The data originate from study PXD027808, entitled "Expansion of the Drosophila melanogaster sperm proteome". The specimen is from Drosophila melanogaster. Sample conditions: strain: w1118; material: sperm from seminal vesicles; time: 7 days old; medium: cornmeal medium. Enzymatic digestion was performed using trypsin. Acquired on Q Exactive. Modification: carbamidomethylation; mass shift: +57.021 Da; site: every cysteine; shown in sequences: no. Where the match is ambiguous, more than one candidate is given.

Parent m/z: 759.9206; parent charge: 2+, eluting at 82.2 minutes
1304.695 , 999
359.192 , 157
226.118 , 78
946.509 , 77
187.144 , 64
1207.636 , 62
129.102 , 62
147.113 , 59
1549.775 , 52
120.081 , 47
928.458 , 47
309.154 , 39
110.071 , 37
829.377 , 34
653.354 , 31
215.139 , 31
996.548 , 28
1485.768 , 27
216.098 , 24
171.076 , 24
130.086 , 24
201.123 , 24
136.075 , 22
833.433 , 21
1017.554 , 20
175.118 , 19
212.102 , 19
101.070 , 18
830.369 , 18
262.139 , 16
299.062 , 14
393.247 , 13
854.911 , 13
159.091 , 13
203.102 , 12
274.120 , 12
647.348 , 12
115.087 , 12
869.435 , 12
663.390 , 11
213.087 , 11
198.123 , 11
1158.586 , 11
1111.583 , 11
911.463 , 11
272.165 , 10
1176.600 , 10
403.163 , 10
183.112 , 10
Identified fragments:
y1	147.113
y2	262.139
y3	359.192
y9	996.548
y11	1207.636
y12	1304.695
b2	215.139
y1-H2O	129.102
y1-NH3	130.086
a2	187.144
int(PN)	212.102
int(PD)	213.087
int(PPN)	309.154
imm W	159.091
Putative peptide: TIPPNPLGAWLPDK
Est. probability: 0.90
Calculated mass: 1517.8242 Da; Precursor mass error: +1.6 ppm; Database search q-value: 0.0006; Species: Drosophila melanogaster; Neutral mass: 1517.827 Da; Order not shown by the fragments: T1-I2, P4-N5, P6-L11